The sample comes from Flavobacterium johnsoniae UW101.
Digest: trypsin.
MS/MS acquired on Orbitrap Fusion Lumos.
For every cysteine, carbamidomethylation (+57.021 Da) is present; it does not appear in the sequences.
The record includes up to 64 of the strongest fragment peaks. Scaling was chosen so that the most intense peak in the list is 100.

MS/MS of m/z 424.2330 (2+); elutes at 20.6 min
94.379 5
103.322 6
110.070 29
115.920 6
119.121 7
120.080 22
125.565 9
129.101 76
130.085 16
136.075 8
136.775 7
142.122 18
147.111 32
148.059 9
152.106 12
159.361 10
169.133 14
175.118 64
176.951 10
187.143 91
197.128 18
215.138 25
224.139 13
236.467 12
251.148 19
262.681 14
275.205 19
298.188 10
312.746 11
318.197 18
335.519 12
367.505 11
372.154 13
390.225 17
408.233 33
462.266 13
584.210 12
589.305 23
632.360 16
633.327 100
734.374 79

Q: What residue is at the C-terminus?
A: Arginine, symbol R.

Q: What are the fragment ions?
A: 175.118 -> y1, 187.143 -> a2, 197.128 -> b2-H2O, 215.138 -> b2, 462.266 -> y4, 633.327 -> y6, 734.374 -> y7

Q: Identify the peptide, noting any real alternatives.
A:
1) LTGNSLSR [highly likely]